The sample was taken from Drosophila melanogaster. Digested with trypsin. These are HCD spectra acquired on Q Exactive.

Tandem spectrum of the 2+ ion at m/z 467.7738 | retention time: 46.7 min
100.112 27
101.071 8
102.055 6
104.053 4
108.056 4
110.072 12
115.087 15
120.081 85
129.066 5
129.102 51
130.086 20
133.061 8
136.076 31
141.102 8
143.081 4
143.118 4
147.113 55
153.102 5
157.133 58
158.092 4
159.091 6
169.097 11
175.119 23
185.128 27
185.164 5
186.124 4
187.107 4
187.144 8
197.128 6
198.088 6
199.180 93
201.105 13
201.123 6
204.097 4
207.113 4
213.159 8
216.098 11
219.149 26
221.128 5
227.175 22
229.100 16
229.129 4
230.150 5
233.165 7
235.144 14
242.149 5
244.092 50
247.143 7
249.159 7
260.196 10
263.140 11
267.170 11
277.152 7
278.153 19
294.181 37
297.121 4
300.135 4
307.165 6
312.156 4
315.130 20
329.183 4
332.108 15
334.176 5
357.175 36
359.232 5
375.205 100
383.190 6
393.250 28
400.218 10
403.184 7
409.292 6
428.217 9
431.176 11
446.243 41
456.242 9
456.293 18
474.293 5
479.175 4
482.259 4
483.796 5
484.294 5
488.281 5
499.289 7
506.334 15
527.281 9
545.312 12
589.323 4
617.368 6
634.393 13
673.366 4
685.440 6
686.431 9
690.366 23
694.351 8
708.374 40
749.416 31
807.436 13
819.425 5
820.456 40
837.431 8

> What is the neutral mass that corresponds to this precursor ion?
It is 933.533 Da, since (m/z − 1.00728) × 2 gives that value.

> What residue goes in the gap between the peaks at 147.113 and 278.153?
Spacing 131.040 -> methionine (M), residue mass 131.040.

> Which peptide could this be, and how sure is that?
1. IIYVAPMK: 99%

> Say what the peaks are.
375.205,y3
199.180,a2
147.113,y1
129.102,y1-H2O
446.243,y4
708.374,y6
136.076,Y immonium
227.175,b2
130.086,y1-NH3
278.153,y2
545.312,y5
334.176,internal YVA
104.053,M immonium
300.135,internal APM

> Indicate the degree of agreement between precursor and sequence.
m/z (calc) = 467.7752; error = -2.9 ppm.

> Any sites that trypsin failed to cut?
No.

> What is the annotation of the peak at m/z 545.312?
That's y5 at m/z 545.312, in other words the last 5 residues (VAPMK), charge 1+.

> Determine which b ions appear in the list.
b2.